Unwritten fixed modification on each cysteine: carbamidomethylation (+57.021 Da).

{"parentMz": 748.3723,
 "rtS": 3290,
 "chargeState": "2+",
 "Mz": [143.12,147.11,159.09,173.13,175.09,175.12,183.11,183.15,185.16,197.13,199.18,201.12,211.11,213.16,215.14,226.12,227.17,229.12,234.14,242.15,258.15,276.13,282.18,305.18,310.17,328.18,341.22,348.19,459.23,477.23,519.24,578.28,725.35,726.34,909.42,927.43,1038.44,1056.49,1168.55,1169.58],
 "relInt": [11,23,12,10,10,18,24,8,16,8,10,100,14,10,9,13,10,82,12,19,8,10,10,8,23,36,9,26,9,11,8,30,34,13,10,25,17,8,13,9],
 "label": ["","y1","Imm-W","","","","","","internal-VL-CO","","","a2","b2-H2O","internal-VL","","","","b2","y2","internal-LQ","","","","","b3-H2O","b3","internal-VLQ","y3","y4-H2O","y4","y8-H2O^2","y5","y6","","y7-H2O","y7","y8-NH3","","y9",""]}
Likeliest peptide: EVVLQW(ox)FTENSK (90%)
PTMs: oxidation on W6; Monoisotopic mass: 1494.7355 Da; Precursor error: -3.6 ppm; Share of listed intensity explained: 73%; Backbone bonds with an ion: 9 of 11; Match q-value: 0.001; From protein: Aminopeptidase N (ANPEP, P15144); Location: 956-967; Species: Homo sapiens

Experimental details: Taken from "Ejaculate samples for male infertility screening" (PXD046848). Taxon: Homo sapiens. The proteins were cleaved with trypsin. Instrument of acquisition: Q Exactive HF.